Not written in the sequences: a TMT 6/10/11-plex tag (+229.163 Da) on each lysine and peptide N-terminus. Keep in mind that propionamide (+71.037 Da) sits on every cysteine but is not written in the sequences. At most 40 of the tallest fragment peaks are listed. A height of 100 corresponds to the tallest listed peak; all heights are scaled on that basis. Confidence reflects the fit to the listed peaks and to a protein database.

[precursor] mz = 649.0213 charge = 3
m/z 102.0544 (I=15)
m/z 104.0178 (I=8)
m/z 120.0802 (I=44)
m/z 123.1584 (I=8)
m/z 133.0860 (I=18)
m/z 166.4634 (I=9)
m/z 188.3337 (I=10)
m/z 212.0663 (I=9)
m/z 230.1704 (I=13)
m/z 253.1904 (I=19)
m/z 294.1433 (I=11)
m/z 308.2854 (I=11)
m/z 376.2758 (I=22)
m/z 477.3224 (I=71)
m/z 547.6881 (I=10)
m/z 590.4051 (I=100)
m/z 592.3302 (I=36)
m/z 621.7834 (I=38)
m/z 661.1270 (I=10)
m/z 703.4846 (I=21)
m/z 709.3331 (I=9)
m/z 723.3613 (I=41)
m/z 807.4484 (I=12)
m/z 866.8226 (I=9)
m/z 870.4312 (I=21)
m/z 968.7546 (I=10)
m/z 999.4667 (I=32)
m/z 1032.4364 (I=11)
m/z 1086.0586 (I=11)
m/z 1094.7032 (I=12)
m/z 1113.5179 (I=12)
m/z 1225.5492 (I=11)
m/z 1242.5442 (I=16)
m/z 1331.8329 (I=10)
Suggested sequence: SFQMFENEIITK, 99%
Mods: only the fixed ones
Elemental formula: C83[13C]8H143N17[15N]2O25S
Matched intensity: 65%
Backbone bonds with an ion: 9 of 11
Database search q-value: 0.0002
Protein: Dedicator of cytokinesis protein 1 (Dock1, Q8BUR4)
Location: 1120-1131
Species: Mus musculus
Stretches of unproven order: S1-Q3
Fragment ions: 102.05 [Imm-E], 120.08 [Imm-F], 230.17 [whole tag], 376.28 [y1], 477.32 [y2], 590.41 [y3], 592.33 [b3], 703.48 [y4], 723.36 [b4], 870.43 [b5], 999.47 [b6], 1113.52 [b7], 1225.55 [b8-NH3], 1242.54 [b8]

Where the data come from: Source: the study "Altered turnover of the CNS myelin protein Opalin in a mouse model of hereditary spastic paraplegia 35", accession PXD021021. Species sampled: Mus musculus. Experimental condition: material: brain myelin; mixed conditions: wild type and FA2H knockout at 6, 13 and 17 months. Enzyme: trypsin. Acquisition was done on LTQ Orbitrap Velos. Fragment peaks have been charge-reduced to 1+ wherever their charge could be determined.